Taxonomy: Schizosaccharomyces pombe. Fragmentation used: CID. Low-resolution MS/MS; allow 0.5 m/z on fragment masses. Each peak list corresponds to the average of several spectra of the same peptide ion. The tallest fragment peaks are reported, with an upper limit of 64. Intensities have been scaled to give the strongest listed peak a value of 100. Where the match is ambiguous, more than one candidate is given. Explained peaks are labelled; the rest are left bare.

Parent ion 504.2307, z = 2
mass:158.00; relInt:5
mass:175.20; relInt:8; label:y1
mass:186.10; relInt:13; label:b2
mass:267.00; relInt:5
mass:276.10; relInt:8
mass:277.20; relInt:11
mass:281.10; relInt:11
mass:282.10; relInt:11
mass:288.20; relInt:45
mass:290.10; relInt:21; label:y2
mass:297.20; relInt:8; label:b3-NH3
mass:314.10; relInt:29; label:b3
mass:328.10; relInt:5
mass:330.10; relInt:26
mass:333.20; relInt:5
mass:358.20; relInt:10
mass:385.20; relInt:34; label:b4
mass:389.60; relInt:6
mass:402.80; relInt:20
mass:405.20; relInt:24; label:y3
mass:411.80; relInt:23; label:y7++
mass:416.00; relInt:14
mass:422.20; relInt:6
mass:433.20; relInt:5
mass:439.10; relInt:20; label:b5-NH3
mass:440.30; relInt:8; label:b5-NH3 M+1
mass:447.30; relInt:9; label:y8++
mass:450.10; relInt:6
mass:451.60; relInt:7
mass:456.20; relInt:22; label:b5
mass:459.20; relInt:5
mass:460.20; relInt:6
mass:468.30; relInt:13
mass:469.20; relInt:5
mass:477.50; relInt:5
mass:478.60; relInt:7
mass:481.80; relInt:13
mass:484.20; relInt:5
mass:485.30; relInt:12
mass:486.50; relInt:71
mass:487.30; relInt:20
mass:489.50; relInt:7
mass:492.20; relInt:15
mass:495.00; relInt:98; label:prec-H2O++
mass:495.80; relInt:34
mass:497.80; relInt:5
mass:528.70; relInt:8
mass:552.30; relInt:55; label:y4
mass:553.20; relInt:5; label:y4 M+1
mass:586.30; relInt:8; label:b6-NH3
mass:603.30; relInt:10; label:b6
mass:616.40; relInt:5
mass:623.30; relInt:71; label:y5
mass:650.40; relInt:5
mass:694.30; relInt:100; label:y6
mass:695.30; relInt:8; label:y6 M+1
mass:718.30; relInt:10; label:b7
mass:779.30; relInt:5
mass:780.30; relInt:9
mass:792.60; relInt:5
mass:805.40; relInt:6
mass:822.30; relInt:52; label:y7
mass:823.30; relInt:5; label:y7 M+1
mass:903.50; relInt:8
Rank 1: NAQAAFDDR
How sure: 99%
Mods: none | Calculated monoisotopic mass: 1006.4468 Da | Explained intensity: 57% | Taxon: Schizosaccharomyces pombe | Residues the ladder does not order: none